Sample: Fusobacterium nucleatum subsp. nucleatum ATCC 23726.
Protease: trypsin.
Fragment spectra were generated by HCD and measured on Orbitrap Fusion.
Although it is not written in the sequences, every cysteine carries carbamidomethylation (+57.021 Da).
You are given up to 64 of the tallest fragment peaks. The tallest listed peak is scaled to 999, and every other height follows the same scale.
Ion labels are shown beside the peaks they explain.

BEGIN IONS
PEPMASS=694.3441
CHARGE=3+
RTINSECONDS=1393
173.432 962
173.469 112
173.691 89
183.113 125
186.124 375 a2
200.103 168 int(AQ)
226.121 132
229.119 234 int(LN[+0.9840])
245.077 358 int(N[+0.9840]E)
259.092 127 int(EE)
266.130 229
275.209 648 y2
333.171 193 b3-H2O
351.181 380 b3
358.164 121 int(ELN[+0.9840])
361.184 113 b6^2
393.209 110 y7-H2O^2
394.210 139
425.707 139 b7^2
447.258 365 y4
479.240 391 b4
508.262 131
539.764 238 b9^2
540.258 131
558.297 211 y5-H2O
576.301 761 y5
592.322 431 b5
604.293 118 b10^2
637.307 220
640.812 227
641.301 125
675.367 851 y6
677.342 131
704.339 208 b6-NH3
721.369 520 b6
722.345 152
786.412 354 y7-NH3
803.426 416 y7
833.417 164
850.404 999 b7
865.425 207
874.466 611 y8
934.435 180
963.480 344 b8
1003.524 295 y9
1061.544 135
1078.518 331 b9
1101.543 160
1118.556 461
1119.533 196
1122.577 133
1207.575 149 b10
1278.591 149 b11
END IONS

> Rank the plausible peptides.
NVHQLEELN[+0.9840]EAQVEGDKK
Confidence in the match: very strong

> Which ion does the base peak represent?
m/z 850.404 is due to b7, that is, the first 7 residues (NVHQLEE), charge 1+.

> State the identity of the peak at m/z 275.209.
The identity of the m/z 275.209 peak is y2: the last 2 residues (KK), charge 1+.